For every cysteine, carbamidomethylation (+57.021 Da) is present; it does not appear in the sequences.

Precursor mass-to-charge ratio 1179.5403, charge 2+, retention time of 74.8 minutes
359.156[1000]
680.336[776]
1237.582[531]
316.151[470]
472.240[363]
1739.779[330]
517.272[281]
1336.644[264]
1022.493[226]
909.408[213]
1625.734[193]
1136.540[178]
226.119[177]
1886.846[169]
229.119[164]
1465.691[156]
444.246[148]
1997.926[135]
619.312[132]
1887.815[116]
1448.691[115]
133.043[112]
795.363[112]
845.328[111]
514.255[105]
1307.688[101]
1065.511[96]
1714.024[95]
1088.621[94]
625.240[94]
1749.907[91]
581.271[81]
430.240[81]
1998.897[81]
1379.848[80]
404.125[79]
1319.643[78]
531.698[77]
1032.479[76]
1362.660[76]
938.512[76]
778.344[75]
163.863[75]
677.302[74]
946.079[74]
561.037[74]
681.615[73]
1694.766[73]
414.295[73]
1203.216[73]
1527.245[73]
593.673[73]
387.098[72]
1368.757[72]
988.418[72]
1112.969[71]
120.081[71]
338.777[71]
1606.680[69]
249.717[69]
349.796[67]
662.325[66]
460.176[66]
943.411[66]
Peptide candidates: {"(carb)-SLDLFNCEVTNLNDYRENV": "99%"}
PTMs: carbamylation on the N-terminus | Calculated mass: 2357.0594 Da | Precursor mass error: +2.8 ppm | Bond coverage: 14 of 18 | Measured neutral mass: 2357.066 Da | Order not shown by the fragments: S1-D3, E17-V19
Ions assigned:
y4	517.272
y5	680.336
y6	795.363
y7	909.408
y8	1022.493
y9	1136.540
y10	1237.582
y11	1336.644
y12	1465.691
y13	1625.734
y14	1739.779
y15	1886.846
b3	359.156
b4	472.240
b5	619.312
b16	1997.926
y5-H2O	662.325
y6-NH3	778.344
y11-NH3	1319.643
y12-NH3	1448.691
b2-H2O	226.119
a4	444.246
internal LD	229.119
internal NCE	404.125
imm(F)	120.081
imm(C(cam))	133.043

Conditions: The sample was obtained from Homo sapiens. The sample: clinical group: histologically normal; time: adult; material: CD4+ T cells; extract: basic reversed-phase peptide fractionation; method: basic reversed-phase fractionation, LTQ Orbitrap Elite; fraction: 10. Fragmentation type: HCD.